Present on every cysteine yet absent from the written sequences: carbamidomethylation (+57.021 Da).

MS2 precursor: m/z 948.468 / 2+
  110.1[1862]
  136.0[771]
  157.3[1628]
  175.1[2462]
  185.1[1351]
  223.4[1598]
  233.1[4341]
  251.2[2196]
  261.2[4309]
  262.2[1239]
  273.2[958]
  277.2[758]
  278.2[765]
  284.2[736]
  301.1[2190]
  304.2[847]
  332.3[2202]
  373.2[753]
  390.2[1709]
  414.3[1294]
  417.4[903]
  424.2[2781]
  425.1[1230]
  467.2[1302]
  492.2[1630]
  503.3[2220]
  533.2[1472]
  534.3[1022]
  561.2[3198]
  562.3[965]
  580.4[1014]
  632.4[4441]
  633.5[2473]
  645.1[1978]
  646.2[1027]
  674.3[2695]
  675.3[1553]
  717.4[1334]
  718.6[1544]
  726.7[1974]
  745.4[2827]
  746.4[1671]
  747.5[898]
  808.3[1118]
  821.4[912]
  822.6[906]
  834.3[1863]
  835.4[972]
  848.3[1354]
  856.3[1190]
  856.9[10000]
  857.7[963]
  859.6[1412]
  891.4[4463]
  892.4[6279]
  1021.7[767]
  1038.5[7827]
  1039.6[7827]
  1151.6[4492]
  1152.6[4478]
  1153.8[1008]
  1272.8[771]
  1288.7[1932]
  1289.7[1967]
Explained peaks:
- y9, 1038.5
- y15²⁺, 892.4
- y10, 1151.6
- y8, 891.4
- y5, 632.4
- b6, 745.4
- y1, 175.1
- y4, 503.3
- y11 M+1, 1289.7
- y11, 1288.7
- y7, 834.3
- imm(H), 110.1
- y3, 390.2
- b6 M+1, 746.4
- a2 or y1-H2O, 157.3
- b2, 185.1
- a6, 717.4
- y7 M+1, 835.4
- imm(Y), 136.0
- y3-NH3, 373.2
Possible identities:
  IAPYYHLFGSDELSQR (confidence 99%)
PTMs: none
Calculated monoisotopic mass: 1894.9214 Da
Intensity explained: 38%
Backbone bonds with an ion: 11 of 15
Measured neutral mass: 1894.921 Da
Residues whose order the peaks leave open: P3-Y5, S10-D11, S14-Q15

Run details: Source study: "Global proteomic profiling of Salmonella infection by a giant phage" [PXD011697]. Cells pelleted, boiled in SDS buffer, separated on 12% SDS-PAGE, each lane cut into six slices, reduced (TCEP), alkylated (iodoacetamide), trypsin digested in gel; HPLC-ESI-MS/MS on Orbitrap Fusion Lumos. Protein cleavage by trypsin. Measurements were performed with Orbitrap Fusion Lumos as the instrument. Fragment masses are of low resolution, good to about 0.5 m/z.